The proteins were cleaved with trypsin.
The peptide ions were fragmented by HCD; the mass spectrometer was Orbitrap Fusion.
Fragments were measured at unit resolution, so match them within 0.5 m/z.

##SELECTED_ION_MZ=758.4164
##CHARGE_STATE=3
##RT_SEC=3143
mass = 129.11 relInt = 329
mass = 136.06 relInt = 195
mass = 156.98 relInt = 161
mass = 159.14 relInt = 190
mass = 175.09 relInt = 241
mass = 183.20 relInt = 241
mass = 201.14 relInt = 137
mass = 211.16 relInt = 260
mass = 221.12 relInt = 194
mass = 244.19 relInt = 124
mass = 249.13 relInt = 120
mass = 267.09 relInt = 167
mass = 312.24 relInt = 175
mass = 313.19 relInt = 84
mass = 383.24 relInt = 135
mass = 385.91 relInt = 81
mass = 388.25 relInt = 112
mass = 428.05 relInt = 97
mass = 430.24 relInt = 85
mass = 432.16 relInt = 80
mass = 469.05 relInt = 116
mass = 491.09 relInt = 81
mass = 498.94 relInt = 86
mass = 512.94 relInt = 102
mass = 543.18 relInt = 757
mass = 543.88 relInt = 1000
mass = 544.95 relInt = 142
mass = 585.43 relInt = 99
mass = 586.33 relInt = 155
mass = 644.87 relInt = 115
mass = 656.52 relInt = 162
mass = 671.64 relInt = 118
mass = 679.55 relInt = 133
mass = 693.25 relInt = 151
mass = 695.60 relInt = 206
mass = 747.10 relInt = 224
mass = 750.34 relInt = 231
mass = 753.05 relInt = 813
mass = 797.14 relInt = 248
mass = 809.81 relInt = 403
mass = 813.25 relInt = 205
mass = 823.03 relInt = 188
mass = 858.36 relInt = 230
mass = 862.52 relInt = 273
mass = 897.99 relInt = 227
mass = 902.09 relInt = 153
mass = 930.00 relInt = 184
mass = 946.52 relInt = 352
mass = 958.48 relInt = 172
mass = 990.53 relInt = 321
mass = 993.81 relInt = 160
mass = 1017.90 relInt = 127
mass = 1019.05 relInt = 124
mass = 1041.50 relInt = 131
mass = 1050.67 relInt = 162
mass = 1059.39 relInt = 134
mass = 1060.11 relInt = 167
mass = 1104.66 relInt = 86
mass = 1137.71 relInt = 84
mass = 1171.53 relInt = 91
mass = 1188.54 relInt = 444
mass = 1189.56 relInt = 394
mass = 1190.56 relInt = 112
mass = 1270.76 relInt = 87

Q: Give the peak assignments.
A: 175.09: y1 +R | 430.24: y4 +AAI | 543.18: y5 +L | 656.52: y6 +L | 858.36: y8 +SD | 946.52: y18(2+) | 1059.39: y20(2+) +PE | 383.24: b3 +RPE | 1188.54: b11 | 809.81: b15(2+) | 993.81: b19(2+) | 156.98: y1-18 | 129.11: a1 | 958.48: a9 or b18(2+) | 1189.56: b11 iso1

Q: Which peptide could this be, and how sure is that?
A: RPEPAQPPISDARSDLLAAIR (confidence 99%)

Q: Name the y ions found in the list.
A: y1, y4, y5, y6, y8, y18 and y20.